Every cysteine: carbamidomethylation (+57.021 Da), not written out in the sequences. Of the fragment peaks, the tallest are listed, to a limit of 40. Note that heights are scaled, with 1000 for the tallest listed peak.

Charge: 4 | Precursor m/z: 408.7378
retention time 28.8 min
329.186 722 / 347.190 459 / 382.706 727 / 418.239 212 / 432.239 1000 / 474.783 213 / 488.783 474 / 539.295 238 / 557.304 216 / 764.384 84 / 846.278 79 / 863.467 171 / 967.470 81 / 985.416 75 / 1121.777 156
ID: KQEGLHAVIVEVGPR
Reliability: 0.90
Runners-up: n/a
PTMs: none
Calculated mass: 1630.9155 Da
Intensity explained: 67%
Measured neutral mass: 1630.922 Da
Peak identities: b8++ at 432.239, b7++ at 382.706, b9++ at 488.783, b6++ at 347.190, y5-H2O at 539.295, y5 at 557.304, b8 at 863.467

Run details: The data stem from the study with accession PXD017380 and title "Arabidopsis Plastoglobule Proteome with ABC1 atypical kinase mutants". Sample origin: Arabidopsis thaliana. The study asks how loss of ABC1 atypical kinases changes the protein composition of chloroplast plastoglobules and thylakoids in Arabidopsis. Wild type and null mutants abc1k1, abc1k3 and abc1k6 were grown on soil, and plastoglobule and thylakoid proteins were separated on two gels (biological replicates). Each lane was cut into gel slices and analysed by label-free LC-MS/MS. The proteins had been digested by trypsin. Note that the instrument was Q Exactive.